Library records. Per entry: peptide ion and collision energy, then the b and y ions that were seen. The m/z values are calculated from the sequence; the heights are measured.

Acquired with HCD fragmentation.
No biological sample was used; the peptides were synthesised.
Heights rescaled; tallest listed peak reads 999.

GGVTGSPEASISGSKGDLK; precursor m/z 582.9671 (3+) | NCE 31
115.050   20 b2; 147.113   120 y1; 214.119   220 b3; 260.197   430 y2; 315.166   220 b4; 372.188   30 b5; 432.245   60 y4; 459.220   50 b6; 496.275   30 y10++; 531.793   80 y11++
560.340   20 y5; 596.314   60 y12++; 644.841   999 y13++; 647.372   30 y6; 688.357   200 y14++; 704.394   140 y7; 716.868   320 y15++; 767.391   410 y16++; 791.426   370 y8; 904.510   130 y9
991.542   210 y10; 1062.579   160 y11; 1191.622   50 y12; 1288.674   30 y13

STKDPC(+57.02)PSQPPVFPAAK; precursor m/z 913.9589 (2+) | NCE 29
147.113   70 y1; 218.150   100 y2; 289.187   30 y3; 317.182   80 b3; 386.240   579 y4; 432.209   859 b4; 529.262   50 b5; 533.308   230 y5; 649.832   80 y12++; 689.292   220 b6
698.358   310 y13++; 721.343   30 b13++; 729.429   70 y7; 755.872   80 y14++; 805.388   20 b15++; 819.919   250 y15++; 826.482   999 y8; 840.906   60 b16++; 873.377   20 b8; 1001.436   410 b9
1098.488   20 b10; 1138.625   579 y11; 1294.610   100 b12; 1298.656   90 y12; 1395.709   669 y13; 1441.678   230 b13; 1510.736   150 y14

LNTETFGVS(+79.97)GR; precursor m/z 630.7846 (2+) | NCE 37
175.119   769 y1; 228.134   999 b2; 232.140   380 y2; 329.182   270 b3; 399.139   140 y3; 555.229   200 y5; 803.345   200 y7

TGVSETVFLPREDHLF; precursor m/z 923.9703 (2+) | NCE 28
159.076   72 b2; 258.145   145 b3; 279.170   58 y2; 345.177   87 b4; 416.229   87 y3; 474.219   101 b5; 531.256   43 y4; 575.267   130 b6; 587.306   29 y9++; 636.840   14 y10++
674.336   116 b7; 687.364   58 y11++; 716.359   29 b13++; 751.886   58 y12++; 784.889   579 b14++; 795.402   261 y13++; 816.400   29 y6; 821.404   101 b8; 841.431   449 b15++; 844.936   72 y14++
873.446   43 y15++; 913.453   999 y7; 934.488   72 b9; 1026.537   376 y8; 1173.605   753 y9; 1272.674   261 y10; 1316.684   29 b12; 1373.721   261 y11; 1431.711   101 b13; 1502.764   72 y12
1568.770   43 b14; 1589.796   101 y13